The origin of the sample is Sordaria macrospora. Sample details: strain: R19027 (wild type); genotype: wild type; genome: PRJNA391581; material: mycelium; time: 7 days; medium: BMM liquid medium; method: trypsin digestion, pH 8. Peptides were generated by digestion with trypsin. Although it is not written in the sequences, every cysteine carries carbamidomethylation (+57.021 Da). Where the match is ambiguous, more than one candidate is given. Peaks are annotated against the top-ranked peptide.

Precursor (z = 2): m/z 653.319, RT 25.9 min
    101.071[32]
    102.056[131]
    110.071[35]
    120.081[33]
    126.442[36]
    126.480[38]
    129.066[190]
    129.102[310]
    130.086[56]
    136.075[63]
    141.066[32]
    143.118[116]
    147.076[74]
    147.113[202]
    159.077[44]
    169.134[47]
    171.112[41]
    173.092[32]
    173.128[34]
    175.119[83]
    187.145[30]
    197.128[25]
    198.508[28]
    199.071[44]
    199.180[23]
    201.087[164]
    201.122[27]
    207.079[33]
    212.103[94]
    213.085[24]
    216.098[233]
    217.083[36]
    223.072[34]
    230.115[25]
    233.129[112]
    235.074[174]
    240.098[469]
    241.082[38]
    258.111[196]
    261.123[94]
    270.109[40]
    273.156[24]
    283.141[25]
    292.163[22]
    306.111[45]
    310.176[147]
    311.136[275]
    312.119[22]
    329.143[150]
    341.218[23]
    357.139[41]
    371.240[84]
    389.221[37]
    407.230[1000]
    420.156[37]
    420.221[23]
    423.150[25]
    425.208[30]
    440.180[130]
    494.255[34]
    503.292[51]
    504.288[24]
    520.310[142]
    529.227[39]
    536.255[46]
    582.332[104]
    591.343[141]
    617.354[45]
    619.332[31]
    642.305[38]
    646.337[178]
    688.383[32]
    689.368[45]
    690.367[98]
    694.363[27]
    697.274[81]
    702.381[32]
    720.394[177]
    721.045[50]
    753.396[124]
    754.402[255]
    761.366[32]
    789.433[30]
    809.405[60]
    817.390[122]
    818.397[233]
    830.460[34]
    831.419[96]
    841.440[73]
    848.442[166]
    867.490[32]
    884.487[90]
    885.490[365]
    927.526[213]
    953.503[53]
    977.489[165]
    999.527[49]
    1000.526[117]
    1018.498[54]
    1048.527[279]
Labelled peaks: 101.07 is immonium Q, 102.06 is a1, 129.10 is y1-H2O, 130.09 is y1-NH3, 136.08 is immonium Y, 147.11 is y1, 173.09 is internal AE-CO, 201.09 is internal AE, 230.12 is a2, 233.13 is internal PY-CO, 240.10 is b2-H2O, 241.08 is b2-NH3, 258.11 is b2, 261.12 is internal PY, 292.16 is y2-H2O, 310.18 is y2, 311.14 is b3-H2O, 312.12 is b3-NH3, 329.14 is b3, 407.23 is y3, 440.18 is b4-H2O, 503.29 is y4-NH3, 520.31 is y4, 591.34 is y5, 697.27 is b6-H2O, 702.38 is y6-H2O, 720.39 is y6, 831.42 is y7-NH3, 848.44 is y7, 977.49 is y8, 1048.53 is y9
ID: EQAEQEALPYK
Match confidence: very high
Modifications: none
Formula: C57H88N14O21
Theoretical neutral mass: 1304.6248 Da
Matched intensity: 51%
Backbone bonds with an ion: 9 of 10
Protein match: Nuclear movement protein nudC (SMACR_05775, A0A8S8ZL94)
Residues the ladder does not order: E1-Q2